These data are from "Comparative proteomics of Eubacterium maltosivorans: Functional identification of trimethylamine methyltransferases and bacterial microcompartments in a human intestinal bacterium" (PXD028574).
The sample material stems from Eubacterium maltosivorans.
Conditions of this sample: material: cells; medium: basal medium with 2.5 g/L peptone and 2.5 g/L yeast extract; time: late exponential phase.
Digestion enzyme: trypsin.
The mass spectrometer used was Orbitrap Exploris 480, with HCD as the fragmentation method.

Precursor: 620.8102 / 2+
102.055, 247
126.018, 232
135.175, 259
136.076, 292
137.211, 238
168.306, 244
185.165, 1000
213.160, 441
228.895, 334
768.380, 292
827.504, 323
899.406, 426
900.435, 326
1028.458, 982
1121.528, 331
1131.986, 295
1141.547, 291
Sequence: VLEMYESLEK
Conf.: 90%
Other possibilities: none found
Modifications: none
Calculated monoisotopic mass: 1239.6057 Da
Share of listed intensity explained: 54%
Bonds covered: 3 of 9
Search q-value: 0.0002
Protein: NAD(P)-dependent oxidoreductase (CPZ25_018755, A0A4V1GMH1)
Location: 260-269
Species: Eubacterium maltosivorans
Order not fixed by the main ion series: E3-M4, Y5-K10
Peaks accounted for: immonium E = 102.055, immonium Y = 136.076, a2 = 185.165, b2 = 213.160, y6 = 768.380, y8 = 1028.458, y9 = 1141.547